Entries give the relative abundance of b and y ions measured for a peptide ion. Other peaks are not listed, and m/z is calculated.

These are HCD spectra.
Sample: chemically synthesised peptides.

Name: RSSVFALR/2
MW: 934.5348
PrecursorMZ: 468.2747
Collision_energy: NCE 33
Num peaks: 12
175.119 100 y1
244.140 10 b2
288.203 8 y2
331.172 3 b3
359.240 9 y3
430.241 7 b4
506.309 24 y4
605.377 18 y5
648.346 59 b6
692.409 68 y6
761.430 26 b7
779.441 11 y7

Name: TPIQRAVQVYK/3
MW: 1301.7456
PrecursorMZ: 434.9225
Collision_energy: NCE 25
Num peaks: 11
147.113 11 y1
199.108 9 b2
310.176 9 y2
409.245 4 y3
432.259 4 y7²⁺
447.761 9 b8²⁺
496.288 43 y8²⁺
497.296 9 b9²⁺
537.303 4 y4
552.830 98 y9²⁺
601.356 100 y10²⁺

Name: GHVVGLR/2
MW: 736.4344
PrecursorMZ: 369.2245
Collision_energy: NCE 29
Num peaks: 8
175.119 41 y1
195.088 100 b2
288.203 1 y2
294.156 20 b3
340.714 10 y6²⁺
345.224 16 y3
444.293 60 y4
543.361 89 y5

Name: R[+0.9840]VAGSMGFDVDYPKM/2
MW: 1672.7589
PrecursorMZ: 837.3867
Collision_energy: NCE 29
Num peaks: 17
257.161 29 b2
278.153 17 y2
328.198 13 b3
375.206 91 y3
538.269 43 y4
653.296 29 y5
709.310 10 y13²⁺
752.365 25 y6
807.382 4 b8
867.392 25 y7
1014.460 18 y8
1071.482 93 y9
1202.522 46 y10
1289.554 26 y11
1346.576 55 y12
1417.613 100 y13
1516.681 4 y14

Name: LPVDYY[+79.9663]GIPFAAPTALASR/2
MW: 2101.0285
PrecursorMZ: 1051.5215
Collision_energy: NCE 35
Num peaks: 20
175.119 5 y1
211.144 13 b2
262.151 2 y2
310.213 3 b3
333.188 4 y3
425.239 11 b4
446.272 3 y4
517.309 3 y5
588.303 3 b5
715.410 20 y7
786.447 10 y8
831.332 2 b6
857.484 7 y9
888.354 9 b7
1001.438 2 b8
1004.552 4 y10
1101.605 100 y11
1214.689 4 y12
1271.711 13 y13
1514.740 3 y14

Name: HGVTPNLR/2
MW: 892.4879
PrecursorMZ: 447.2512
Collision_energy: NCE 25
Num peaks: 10
175.119 7 y1
195.088 42 b2
294.156 19 b3
395.204 8 b4
499.299 17 y4
600.346 33 y5
606.299 4 b6
699.415 38 y6
719.383 3 b7
756.436 100 y7

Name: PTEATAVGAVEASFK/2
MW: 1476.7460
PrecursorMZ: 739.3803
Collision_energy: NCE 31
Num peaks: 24
147.113 8 y1
199.108 44 b2
294.181 10 y2
328.150 44 b3
381.213 14 y3
399.187 47 b4
452.250 23 y4
500.235 16 b5
571.272 27 b6
581.293 19 y5
670.341 13 b7
680.361 13 y6
727.362 2 b8
751.398 13 y7
798.399 4 b9
808.420 100 y8
897.468 2 b10
907.488 56 y9
978.525 48 y10
1026.510 2 b11
1079.573 48 y11
1150.610 29 y12
1279.653 26 y13
1380.701 13 y14

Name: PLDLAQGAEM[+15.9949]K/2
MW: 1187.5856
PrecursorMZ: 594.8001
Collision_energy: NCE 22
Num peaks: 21
147.113 10 y1
211.144 77 b2
294.148 26 y2
326.171 80 b3
423.191 14 y3
439.255 52 b4
489.732 2 y9²⁺
494.228 8 y4
510.292 42 b5
546.274 8 y10²⁺
551.249 63 y5
638.351 36 b6
679.308 50 y6
695.372 4 b7
750.345 67 y7
766.409 7 b8
863.429 28 y8
895.452 11 b9
978.456 100 y9
1042.487 5 b10
1091.540 17 y10

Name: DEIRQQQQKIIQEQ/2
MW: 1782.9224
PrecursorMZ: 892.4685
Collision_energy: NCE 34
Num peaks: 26
147.076 50 y1
245.077 28 b2
276.119 26 y2
358.161 5 b3
404.178 24 y3
449.723 8 b7²⁺
513.752 9 b8²⁺
514.262 24 b4
517.262 12 y4
577.799 13 b9²⁺
630.346 3 y5
634.341 100 b10²⁺
642.321 20 b5
690.883 25 b11²⁺
713.892 2 y11²⁺
754.913 10 b12²⁺
758.441 9 y6
770.379 35 b6
819.434 11 b13²⁺
834.955 4 y13²⁺
886.499 2 y7
898.438 45 b7
1026.496 72 b8
1154.591 45 b9
1267.675 25 b10
1380.759 11 b11